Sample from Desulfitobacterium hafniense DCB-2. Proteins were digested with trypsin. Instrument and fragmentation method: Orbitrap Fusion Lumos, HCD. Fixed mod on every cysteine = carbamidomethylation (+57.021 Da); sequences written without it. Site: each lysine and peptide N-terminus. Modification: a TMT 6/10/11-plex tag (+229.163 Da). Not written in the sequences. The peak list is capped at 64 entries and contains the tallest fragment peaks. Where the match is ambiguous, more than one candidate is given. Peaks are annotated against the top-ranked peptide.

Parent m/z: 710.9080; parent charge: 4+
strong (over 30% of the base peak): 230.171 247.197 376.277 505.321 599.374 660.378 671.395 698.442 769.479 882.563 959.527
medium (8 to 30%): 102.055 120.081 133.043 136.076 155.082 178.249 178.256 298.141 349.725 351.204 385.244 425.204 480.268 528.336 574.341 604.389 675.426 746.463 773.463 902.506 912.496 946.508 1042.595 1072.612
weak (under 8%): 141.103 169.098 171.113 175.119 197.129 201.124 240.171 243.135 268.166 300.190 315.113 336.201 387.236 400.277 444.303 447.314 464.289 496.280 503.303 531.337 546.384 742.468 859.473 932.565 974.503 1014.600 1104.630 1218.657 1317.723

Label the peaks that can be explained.
376.277 -> y(1), 505.321 -> y(2), 604.389 -> y(3), 675.426 -> y(4), 746.463 -> y(5), 932.565 -> y(7), 1218.657 -> y(11), 1317.723 -> y(12), 400.277 -> b(2), 528.336 -> b(3), 599.374 -> b(4), 698.442 -> b(5), 769.479 -> b(6), 882.563 -> b(7), 1042.595 -> b(8), 1014.600 -> a(8), 268.166 -> int. PGL, 315.113 -> int. CPG, 385.244 -> int. GLTI, 102.055 -> imm E, 133.043 -> imm C(cam), 230.171 -> whole tag

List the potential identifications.
VAQAVALCPGLTIVGGGDSVAAVEK 0.99